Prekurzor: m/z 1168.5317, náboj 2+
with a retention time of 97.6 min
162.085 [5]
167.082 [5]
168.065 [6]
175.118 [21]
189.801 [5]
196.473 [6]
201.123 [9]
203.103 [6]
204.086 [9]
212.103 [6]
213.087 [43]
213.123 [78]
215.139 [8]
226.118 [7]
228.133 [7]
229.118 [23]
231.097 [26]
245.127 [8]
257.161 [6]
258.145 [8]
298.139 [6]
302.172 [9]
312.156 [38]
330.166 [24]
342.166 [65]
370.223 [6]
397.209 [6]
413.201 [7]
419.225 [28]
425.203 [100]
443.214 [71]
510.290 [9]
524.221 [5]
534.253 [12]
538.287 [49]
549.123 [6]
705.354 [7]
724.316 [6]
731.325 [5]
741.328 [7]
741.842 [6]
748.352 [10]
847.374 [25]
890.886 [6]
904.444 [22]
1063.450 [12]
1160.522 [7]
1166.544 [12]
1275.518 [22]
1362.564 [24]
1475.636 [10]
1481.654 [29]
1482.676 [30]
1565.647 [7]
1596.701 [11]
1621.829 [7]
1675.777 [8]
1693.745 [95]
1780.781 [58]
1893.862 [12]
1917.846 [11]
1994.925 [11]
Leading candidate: [Acetyl]-AVETLSPDWEFDRVDDGSQK
P(correct): 0.90
Modified residues: acetylation on the N-terminus
Calculated mass: 2335.0604 Da
Mass error: -5.0 ppm
Explained intensity: 78%
Bonds covered: 12 of 19
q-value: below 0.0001
Protein: WASH complex subunit 4 (WASHC4, Q2M389)
Neutral mass: 2335.049 Da
Ions assigned: 425.203 [b4-H2O] | 1693.745 [y14] | 213.123 [b2] | 443.214 [b4] | 342.166 [b3] | 1780.781 [y15] | 538.287 [b5-H2O] | 213.087 [internal-PD] | 312.156 [internal-VET-H2O] | 1481.654 [y12] | 419.225 [y4] | 231.097 [internal-ET] | 847.374 [y14^2] | 330.166 [internal-VET] | 229.118 [internal-VE] | 904.444 [y8] | 534.253 [y5] | 1893.862 [y16] | 1166.544 [y10] | 1596.701 [y13] | 1994.925 [y17] | 1917.846 [b16] | 748.352 [y7] | 302.172 [internal-TLS] | 201.123 [internal-LS] | 215.139 [internal-TL] | 258.145 [y2-NH3] | 413.201 [internal-LSPD] | 741.328 [y12^2] | 890.886 [y15^2] | 257.161 [y2-H2O] | 203.103 [internal-ET-CO] | 731.325 [y7-NH3]

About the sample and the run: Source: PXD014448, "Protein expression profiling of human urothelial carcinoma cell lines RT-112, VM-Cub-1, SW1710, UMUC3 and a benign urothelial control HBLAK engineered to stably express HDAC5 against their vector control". Origin (species): Homo sapiens. The sample: strain: SW1710; material: cultured cells; genotype: HDAC5 overexpression (lentiviral); health: urothelial carcinoma; medium: DMEM GlutaMAX with 10% fetal calf serum. Enzymatic digestion was performed using trypsin. How were the spectra acquired? On Q Exactive, using HCD.